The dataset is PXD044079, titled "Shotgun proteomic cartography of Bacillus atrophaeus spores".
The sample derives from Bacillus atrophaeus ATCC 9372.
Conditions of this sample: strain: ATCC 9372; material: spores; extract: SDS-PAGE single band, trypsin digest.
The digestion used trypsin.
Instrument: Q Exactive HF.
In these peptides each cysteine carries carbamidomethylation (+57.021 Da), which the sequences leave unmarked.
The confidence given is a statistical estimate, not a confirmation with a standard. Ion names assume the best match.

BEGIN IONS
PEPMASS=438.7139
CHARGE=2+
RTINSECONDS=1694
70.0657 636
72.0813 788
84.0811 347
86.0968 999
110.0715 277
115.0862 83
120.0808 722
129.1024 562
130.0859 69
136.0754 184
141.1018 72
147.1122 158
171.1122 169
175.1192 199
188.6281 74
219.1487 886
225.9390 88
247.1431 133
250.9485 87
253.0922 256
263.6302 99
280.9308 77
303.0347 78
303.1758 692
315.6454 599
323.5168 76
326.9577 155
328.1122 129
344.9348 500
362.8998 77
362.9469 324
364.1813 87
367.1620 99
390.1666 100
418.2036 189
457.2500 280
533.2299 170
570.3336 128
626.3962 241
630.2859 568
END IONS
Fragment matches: 219.1487 [a2] | 72.0813 [Imm-V] | 120.0808 [Imm-F] | 303.1758 [y2] | 70.0657 [Imm-P] | 315.6454 [y5^2] | 630.2859 [y5] | 175.1192 [y1] | 418.2036 [y3] | 533.2299 [y4] | 247.1431 [b2] | 328.1122 [PDD internal]
Peptide matches:
1. FVPDDQR, probability 99%
Precursor error: -0.6 ppm
Share of listed intensity explained: 50%
Bonds covered: 5 of 6
Source protein: 4-diphosphocytidyl-2-C-methyl-D-erythritol kinase (ipk, A0ABM5M399)
Residues: 59-65
Neutral mass: 875.413 Da
Order not shown by the fragments: F1-V2